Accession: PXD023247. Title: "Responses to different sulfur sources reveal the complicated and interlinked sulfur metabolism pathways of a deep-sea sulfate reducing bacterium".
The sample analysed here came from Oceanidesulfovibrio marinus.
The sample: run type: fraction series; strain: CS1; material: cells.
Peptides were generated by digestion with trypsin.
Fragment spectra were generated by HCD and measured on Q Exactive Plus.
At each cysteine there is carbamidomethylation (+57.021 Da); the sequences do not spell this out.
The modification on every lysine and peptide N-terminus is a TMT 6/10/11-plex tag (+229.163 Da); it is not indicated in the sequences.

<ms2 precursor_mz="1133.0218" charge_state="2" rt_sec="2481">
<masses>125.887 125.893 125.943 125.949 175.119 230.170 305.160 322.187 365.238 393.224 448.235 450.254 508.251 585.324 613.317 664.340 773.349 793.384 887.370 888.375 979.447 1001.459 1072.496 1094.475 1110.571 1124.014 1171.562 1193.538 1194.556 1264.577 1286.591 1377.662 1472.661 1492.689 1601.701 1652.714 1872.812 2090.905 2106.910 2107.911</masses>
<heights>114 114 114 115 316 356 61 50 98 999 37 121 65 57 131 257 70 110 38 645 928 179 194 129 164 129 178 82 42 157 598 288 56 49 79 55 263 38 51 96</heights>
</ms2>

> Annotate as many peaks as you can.
175.12 y(1); 230.17 cleaved tag; 305.16 y(2)-NH3; 322.19 y(2); 365.24 a(1); 393.22 y(3); 450.25 b(2); 508.25 y(4); 585.32 a(3); 613.32 b(3); 664.34 y(6); 773.35 b(4); 793.38 y(7); 888.38 b(5); 979.45 y(9); 1001.46 b(6); 1072.50 b(7); 1094.48 y(10); 1124.01 p-H2O(2+); 1171.56 b(8); 1193.54 y(11); 1264.58 y(12); 1286.59 b(9); 1377.66 y(13); 1472.66 b(11); 1492.69 y(14); 1601.70 b(12); 1652.71 y(15); 1872.81 b(15); 2090.91 b(17)

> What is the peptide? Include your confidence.
YGYCDIAVDGEEGVDAFR
How sure: 0.99

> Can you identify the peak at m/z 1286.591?
The signal at m/z 1286.591 is annotated b(9): the first 9 residues (YGYCDIAVD), charge 1+.

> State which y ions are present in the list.
y1, y2, y3, y4, y6, y7, y9, y10, y11, y12, y13, y14 and y15.

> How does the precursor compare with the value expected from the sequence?
Calculated m/z: 1133.0202; error: +1.4 ppm.

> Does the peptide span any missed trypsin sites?
Zero missed sites.